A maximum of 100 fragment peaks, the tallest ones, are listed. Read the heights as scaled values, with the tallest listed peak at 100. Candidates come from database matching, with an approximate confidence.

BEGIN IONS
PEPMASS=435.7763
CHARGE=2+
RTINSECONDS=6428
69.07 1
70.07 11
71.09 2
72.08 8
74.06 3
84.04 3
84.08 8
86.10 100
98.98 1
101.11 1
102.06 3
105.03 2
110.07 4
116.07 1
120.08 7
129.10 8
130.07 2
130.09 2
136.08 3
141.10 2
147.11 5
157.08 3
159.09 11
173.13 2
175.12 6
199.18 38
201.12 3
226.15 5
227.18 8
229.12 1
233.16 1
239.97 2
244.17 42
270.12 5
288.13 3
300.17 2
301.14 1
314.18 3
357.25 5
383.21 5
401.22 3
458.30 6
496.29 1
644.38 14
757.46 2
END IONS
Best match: LLWTIPK (75%) or ILWTIPK (25%)
I/L variants: identical fragment masses.
Fragment annotation for the leading candidate: imm L/I 86.10, y2 244.17, a2 199.18, y5 644.38, imm W 159.09, imm P 70.07, b2 227.18, y1-H2O 129.10, imm K-NH3 84.08, y4 458.30, LWT-H2O internal 383.21, y2-H2O 226.15, WT-H2O internal 270.12, y1 147.11, y3 357.25, WT internal 288.13, y5-NH3²⁺ 314.18, imm T 74.06, LWT internal 401.22, y6 757.46, y1-NH3 130.09, LW internal 300.17, imm K 101.11, b4-H2O 496.29

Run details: The study's record names Homo sapiens and Mus musculus. Enzyme: trypsin. Instrument used: Q Exactive.